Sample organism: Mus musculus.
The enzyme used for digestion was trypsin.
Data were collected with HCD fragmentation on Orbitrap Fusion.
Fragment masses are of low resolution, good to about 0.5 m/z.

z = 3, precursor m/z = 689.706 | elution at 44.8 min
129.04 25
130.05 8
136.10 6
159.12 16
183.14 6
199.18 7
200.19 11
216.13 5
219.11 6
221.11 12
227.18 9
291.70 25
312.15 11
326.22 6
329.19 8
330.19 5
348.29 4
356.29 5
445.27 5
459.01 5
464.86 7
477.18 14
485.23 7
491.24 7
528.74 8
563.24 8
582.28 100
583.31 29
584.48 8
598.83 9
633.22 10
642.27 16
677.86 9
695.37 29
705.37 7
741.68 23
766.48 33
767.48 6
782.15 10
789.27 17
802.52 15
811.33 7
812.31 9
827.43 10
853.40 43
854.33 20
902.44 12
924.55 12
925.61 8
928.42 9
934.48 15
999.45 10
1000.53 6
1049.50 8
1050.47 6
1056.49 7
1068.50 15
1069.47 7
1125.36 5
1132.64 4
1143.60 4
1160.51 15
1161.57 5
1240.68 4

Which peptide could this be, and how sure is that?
{"KAPGTQMLTAGSASALPGVGPR": "secure, 99%"}

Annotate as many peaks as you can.
183.14,b2-NH3
200.19,b2
291.70,y6++
312.15,y3-NH3
326.22,a4
329.19,y3
348.29,y7++
464.86,b9++
485.23,y5
528.74,b11++
563.24,b12-H2O++
582.28,y6
598.83,b13-H2O++
642.27,b14-H2O++
677.86,y15++ or b15-H2O++
695.37,y7
766.48,y8
767.48,y8 13C
811.33,b18-H2O++
827.43,b8
853.40,y9
854.33,y9 13C
924.55,y10
925.61,y10 13C
928.42,b9
934.48,y20++
999.45,b10
1000.53,b10 13C
1056.49,b11
1068.50,y12
1069.47,y12 13C
1143.60,b12
1240.68,y14

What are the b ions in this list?
b2, b8, b9, b10, b11 and b12.

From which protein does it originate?
Oxysterol-binding protein (Osbpl7, A2A716), residues 155 to 176.